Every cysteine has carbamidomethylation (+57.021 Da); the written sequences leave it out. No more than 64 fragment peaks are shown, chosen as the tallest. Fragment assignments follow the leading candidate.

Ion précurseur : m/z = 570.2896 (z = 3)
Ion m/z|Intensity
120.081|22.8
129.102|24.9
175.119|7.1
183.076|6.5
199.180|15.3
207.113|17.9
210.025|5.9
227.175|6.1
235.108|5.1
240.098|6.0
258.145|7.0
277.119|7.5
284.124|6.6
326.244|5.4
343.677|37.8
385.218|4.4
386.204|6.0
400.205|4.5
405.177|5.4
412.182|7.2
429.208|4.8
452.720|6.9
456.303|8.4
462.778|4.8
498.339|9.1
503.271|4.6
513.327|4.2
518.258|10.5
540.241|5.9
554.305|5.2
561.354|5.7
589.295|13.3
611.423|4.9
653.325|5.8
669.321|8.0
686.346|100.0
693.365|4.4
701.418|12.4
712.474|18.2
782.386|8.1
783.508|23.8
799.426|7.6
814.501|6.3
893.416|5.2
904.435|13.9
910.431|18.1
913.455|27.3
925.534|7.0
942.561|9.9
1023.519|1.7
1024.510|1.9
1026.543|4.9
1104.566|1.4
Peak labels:
518.258,y4
589.295,y5 +A
686.346,y6 +P
343.677,y6++
799.426,y7 +L
653.325,b5
910.431,b7 +EQ
1023.519,b8 +L
129.102,y1-H2O
258.145,y2-NH3
385.218,y3-H2O
386.204,y3-NH3
669.321,y6-NH3
893.416,b7-NH3
277.119,int EF
284.124,int PAD
405.177,int FEQ
412.182,int PADQ
540.241,int PADQQ
120.081,imm F
Best match: TKEFFEQLPADQQK
P(correct): 0.90
PTMs: none
Chemical formula: C77H117N19O25
Calculated monoisotopic mass: 1707.8468 Da
Explained intensity: 52%
Bond coverage: 5 of 13
Neutral mass: 1707.847 Da
Order taken from the database: T1-F5, E6-Q7, D11-K14
Likely interfering peptide: LNKATLPLLR, charge 2, m/z 569.87; its peaks: y1 175.119, y4 498.339, y5 611.423, y6 712.474, y7 783.508

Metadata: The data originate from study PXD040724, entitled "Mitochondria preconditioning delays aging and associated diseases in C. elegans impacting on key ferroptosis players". Origin (species): Caenorhabditis elegans. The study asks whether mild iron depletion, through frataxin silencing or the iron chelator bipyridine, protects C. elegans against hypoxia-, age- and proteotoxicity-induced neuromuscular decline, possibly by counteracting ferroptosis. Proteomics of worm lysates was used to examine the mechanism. Conditions of this sample: material: whole worms; extract: tryptic digest of worm lysate. The protease used was trypsin. The data come from Q Exactive.